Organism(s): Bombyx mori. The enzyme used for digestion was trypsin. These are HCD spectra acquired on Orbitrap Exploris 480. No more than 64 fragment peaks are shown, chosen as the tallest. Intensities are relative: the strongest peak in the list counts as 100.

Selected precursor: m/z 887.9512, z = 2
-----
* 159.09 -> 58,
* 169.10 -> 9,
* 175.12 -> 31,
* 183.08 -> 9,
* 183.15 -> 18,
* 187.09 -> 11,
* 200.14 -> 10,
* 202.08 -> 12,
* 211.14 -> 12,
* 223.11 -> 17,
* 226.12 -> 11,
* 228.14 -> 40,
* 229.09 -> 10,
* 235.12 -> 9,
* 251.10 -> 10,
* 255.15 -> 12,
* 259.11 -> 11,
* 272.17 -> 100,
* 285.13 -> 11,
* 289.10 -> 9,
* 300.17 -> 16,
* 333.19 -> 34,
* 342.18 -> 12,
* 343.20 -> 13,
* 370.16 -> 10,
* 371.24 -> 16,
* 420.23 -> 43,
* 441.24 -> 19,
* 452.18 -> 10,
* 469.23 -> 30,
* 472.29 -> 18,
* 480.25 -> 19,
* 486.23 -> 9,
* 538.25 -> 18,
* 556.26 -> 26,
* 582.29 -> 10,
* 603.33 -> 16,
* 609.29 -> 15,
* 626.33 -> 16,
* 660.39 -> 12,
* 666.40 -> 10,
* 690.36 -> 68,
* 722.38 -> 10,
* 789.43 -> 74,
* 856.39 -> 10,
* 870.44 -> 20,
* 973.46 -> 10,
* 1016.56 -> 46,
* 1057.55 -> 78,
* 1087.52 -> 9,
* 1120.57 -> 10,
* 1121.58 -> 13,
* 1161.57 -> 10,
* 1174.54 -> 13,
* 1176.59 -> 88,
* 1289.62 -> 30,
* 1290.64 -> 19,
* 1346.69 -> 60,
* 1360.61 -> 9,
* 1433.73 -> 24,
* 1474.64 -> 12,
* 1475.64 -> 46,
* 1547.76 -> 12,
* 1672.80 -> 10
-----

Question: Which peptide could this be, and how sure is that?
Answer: LNNSGLC[Carbamidomethyl]QVVSMTVPR, 99%

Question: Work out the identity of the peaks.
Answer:
- 175.12: y1
- 200.14: a2
- 202.08: int NS
- 228.14: b2
- 229.09: int NN
- 255.15: y2-NH3
- 259.11: int NSG
- 272.17: y2
- 289.10: int C[Carbamidomethyl]Q
- 342.18: b3
- 371.24: y3
- 472.29: y4
- 486.23: b5
- 582.29: b6-NH3
- 603.33: y5
- 690.36: y6
- 789.43: y7
- 1016.56: y9
- 1176.59: y10
- 1346.69: y12
- 1433.73: y13
- 1547.76: y14

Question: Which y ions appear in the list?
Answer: y1, y2, y3, y4, y5, y6, y7, y9, y10, y12, y13 and y14.

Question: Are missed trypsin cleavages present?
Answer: No missed sites.

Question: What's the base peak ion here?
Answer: The peak at m/z 272.17 is the ion y2, which here means the last 2 residues (PR), charge 1+.